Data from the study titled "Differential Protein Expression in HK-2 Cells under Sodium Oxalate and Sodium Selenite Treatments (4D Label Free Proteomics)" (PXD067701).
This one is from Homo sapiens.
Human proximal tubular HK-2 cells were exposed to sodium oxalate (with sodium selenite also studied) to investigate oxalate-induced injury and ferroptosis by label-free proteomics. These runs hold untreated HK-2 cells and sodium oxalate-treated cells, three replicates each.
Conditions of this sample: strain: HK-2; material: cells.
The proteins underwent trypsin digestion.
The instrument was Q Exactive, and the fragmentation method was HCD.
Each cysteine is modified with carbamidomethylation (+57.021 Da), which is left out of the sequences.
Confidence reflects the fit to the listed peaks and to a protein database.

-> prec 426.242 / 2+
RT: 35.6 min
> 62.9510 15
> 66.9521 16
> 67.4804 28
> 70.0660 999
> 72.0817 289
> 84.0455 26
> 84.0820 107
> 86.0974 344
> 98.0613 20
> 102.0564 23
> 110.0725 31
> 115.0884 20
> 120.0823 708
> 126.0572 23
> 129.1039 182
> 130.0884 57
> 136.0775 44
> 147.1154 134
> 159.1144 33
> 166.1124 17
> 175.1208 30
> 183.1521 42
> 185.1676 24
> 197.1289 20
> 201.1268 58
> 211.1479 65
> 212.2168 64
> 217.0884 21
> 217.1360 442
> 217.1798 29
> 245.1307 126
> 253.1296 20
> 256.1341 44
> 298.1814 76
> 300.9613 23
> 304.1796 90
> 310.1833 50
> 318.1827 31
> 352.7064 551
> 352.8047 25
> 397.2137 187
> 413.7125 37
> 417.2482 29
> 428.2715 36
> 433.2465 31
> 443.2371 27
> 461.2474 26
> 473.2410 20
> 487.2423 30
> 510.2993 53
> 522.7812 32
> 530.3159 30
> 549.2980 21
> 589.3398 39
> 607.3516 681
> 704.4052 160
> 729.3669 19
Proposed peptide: FPPLSYK, probability 99%
Calculated mass: 850.4589 Da | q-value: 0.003 | Cleavage: one end was not made by the enzyme
Peaks accounted for: 70.0660 is immonium P, 120.0823 is immonium F, 607.3516 is y5, 352.7064 is y6^2, 217.1360 is a2, 86.0974 is immonium L/I, 397.2137 is y3, 129.1039 is y1-H2O, 704.4052 is y6, 147.1154 is y1, 245.1307 is b2, 84.0820 is immonium K-NH3, 304.1796 is y5^2, 298.1814 is internal PLS, 211.1479 is internal PL, 201.1268 is internal LS, 130.0884 is y1-NH3, 510.2993 is y4, 310.1833 is y2, 136.0775 is immonium Y, 183.1521 is internal PL-CO, 589.3398 is y5-H2O, 461.2474 is internal PLSY